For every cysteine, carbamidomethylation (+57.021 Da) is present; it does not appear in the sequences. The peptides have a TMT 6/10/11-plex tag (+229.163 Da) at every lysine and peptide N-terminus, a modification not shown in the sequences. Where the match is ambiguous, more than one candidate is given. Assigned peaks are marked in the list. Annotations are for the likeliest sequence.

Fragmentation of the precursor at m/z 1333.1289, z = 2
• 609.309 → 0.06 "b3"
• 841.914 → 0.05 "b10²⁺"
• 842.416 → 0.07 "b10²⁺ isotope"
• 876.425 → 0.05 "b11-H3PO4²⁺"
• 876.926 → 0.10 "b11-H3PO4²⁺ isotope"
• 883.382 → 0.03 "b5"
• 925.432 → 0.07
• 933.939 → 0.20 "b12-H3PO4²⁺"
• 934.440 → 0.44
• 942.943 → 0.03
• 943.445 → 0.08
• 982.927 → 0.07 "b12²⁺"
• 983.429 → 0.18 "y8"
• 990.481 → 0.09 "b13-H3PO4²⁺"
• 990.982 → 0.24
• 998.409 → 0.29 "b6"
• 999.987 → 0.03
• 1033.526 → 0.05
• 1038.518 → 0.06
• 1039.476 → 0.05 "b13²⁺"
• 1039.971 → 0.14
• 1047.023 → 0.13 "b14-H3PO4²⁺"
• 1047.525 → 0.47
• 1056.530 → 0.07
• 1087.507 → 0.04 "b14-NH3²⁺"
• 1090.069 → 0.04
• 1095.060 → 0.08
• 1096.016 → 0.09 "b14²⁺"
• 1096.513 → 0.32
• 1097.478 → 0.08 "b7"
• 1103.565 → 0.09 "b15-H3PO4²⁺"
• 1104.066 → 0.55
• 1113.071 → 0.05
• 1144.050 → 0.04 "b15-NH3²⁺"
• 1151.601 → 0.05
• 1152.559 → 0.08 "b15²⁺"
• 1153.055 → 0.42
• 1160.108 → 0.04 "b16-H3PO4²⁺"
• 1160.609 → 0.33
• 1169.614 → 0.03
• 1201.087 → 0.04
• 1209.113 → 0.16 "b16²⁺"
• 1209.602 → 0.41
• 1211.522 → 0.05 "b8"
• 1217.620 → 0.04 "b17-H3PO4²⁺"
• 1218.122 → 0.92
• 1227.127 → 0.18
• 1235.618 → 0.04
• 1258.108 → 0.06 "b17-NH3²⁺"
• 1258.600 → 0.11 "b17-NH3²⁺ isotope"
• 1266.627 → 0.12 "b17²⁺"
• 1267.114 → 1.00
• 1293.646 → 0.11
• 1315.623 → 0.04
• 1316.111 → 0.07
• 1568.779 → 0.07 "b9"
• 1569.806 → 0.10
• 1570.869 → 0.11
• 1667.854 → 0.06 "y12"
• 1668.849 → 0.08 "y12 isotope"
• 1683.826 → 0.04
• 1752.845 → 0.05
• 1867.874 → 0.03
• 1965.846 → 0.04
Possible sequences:
1. SYECNDVNKNS[Phospho]DIIILDD (99%)
Formula: C104[13C]8H180N25[15N]2O43PS
Backbone bonds with an ion: 13 of 17
From protein: RecQ mediated genome instability protein 1 OB-fold domain-containing protein (PF3D7_1015400, Q8IJP1)
Location: 756-773
Protein's organism: Plasmodium falciparum

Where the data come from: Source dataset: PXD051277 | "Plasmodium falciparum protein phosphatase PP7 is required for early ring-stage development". The biological material was derived from Plasmodium falciparum 3D7. Experimental condition: strain: 3D7 DiCre PP7-HA:loxP; material: schizonts (saponin-lysed parasite pellet); medium: RPMI 1640 with Albumax II in human erythrocytes; extract: SMOAC phosphopeptide enrichment, basic reversed-phase fractionation; tmt channels: vehicle (DMSO) vs rapamycin-induced PP7 disruption, 5 each; fraction: fraction 4. The proteins had been digested by trypsin. The peptide ions were fragmented by CID; the mass spectrometer was Orbitrap Eclipse.